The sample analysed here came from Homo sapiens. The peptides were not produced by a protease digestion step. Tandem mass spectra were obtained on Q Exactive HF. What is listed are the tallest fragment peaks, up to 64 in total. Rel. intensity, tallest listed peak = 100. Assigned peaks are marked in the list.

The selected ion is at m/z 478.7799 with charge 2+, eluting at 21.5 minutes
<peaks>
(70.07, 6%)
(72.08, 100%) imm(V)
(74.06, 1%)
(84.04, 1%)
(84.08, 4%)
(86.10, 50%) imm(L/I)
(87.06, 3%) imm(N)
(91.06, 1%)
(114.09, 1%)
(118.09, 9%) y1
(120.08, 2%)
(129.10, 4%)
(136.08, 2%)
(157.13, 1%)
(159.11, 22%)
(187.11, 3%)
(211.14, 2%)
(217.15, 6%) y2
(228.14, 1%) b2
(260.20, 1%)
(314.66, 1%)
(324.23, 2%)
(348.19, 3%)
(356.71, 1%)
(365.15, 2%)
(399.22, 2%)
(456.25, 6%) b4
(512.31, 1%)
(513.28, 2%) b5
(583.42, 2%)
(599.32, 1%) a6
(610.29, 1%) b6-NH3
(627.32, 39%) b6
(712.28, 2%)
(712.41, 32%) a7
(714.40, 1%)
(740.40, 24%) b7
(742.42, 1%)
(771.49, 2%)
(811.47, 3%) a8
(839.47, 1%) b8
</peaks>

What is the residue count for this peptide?
9 amino acid residues.

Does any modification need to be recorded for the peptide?
Modifications to report: none.

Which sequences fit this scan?
ARIDGNLVV, 0.99

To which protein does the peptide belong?
NADH-cytochrome b5 reductase 3 (CYB5R3, P00387), residues 83 to 91.

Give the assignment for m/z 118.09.
m/z 118.09, ion y1, the last residue (V), charge 1+.

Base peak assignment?
m/z 72.08 is assigned as imm(V), that is, the immonium ion of valine.